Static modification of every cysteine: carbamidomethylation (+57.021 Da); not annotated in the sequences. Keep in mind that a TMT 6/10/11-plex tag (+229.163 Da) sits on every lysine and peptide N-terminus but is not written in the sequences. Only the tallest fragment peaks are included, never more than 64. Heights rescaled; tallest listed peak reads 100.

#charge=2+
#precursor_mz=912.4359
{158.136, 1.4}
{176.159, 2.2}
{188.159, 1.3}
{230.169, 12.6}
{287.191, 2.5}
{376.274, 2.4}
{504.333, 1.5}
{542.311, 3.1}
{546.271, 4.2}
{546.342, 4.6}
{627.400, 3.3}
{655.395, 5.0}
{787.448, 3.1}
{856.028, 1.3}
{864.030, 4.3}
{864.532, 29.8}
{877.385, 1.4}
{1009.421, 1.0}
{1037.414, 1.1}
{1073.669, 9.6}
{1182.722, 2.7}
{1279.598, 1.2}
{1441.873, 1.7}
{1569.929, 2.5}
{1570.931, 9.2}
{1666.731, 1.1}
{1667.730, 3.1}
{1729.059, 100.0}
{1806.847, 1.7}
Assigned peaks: {"376.27": "y1 +K", "504.33": "y2 +Q", "787.45": "y5 +PGE", "546.27": "b3 +SND", "877.39": "b5 +W[Oxidation]E", "1037.41": "b6 +C", "1009.42": "a6", "230.17": "cleaved tag"}
Candidates, best first: {"SNDW[Oxidation]ECPGEQK": "40%"}

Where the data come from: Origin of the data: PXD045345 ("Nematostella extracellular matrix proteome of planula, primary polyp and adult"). The sample under study is from Nematostella vectensis. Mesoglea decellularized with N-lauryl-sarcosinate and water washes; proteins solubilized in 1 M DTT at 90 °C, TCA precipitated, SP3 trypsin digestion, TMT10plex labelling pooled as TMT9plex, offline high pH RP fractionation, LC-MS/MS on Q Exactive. Sample details: material: decellularized mesoglea (extracellular matrix). Peptides were generated by digestion with trypsin. Tandem mass spectra were obtained on Q Exactive.